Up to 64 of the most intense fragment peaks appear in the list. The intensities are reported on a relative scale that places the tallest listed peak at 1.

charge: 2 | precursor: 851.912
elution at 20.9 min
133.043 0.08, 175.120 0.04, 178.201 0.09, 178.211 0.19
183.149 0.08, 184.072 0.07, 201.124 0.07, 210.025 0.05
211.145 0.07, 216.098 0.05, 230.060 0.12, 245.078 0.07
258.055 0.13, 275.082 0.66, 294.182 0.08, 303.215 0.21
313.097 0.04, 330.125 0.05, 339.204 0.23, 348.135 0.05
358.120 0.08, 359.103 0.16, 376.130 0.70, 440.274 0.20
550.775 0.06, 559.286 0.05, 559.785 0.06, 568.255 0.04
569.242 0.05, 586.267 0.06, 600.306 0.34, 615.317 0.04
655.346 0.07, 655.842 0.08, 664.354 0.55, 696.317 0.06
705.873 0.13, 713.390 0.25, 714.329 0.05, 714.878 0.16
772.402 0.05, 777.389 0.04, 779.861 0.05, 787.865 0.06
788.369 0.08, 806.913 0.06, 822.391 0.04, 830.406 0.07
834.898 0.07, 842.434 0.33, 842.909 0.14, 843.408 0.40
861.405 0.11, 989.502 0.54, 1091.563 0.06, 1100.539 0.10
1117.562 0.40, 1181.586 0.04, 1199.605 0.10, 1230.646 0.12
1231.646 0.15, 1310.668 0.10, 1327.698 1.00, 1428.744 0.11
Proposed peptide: C(cam)NTPLQFELC(cam)HRK
Probability: 99%
Could also be: none close
Mods: carbamidomethylation on C1 and carbamidomethylation on C10 | Calculated monoisotopic mass: 1701.8079 Da | Intensity explained: 82% | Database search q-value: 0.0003 | Protein: Histone-lysine N-methyltransferase SETD5 (SETD5, Q9C0A6)
Peak assignments: 1327.70 (y10) | 376.13 (b3) | 275.08 (b2) | 664.35 (y10++) | 989.50 (y7) | 1117.56 (y8) | 843.41 (prec-NH3++) | 600.31 (y4) | 842.43 (y6) | 713.39 (y5) | 339.20 (internal PLQ) | 303.22 (y2) | 440.27 (y3) | 359.10 (b3-NH3) | 714.88 (y11++) | 1231.65 (y9 isotope) | 842.91 (prec-H2O++) | 705.87 (y11-H2O++) | 258.06 (b2-NH3) | 1230.65 (y9) | 1428.74 (y11) | 1100.54 (y8-NH3) | 1310.67 (y10-NH3) | 655.84 (y10-NH3++) | 358.12 (b3-H2O) | 183.15 (internal PL-CO) | 133.04 (a1) | 211.15 (internal PL) | 655.35 (y10-H2O++) | 550.78 (y8-NH3++) | 696.32 (b6-H2O) | 559.79 (y8++ isotope) | 586.27 (b5) | 569.24 (b5-NH3) | 559.29 (y8++) | 348.14 (a3) | 216.10 (internal NT) | 714.33 (b6) | 568.26 (b5-H2O) | 615.32 (internal PLQFE)

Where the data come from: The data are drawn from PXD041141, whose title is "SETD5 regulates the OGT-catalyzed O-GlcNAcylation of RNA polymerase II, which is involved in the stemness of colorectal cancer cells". Sample origin: Homo sapiens. The study asks how SETD5 drives stemness of colorectal cancer cells and whether it mediates OGT-catalyzed O-GlcNAcylation of RNA polymerase II. For mass spectrometry, Flag-tagged SETD5 was expressed in HEK293T cells together with OGT under OGA inhibitor (Thiamet-G) treatment, immunoprecipitated, and gel-digested to map its O-GlcNAcylation sites. Conditions of this sample: material: cells; genotype: overexpression of Flag-tagged SETD5 and OGT; treatment: Thiamet-G (OGA inhibitor); extract: anti-FLAG immunoprecipitation, SETD5 gel band in-gel tryptic digest. Protease: trypsin. Instrument: Orbitrap Fusion Lumos (fragmentation by HCD).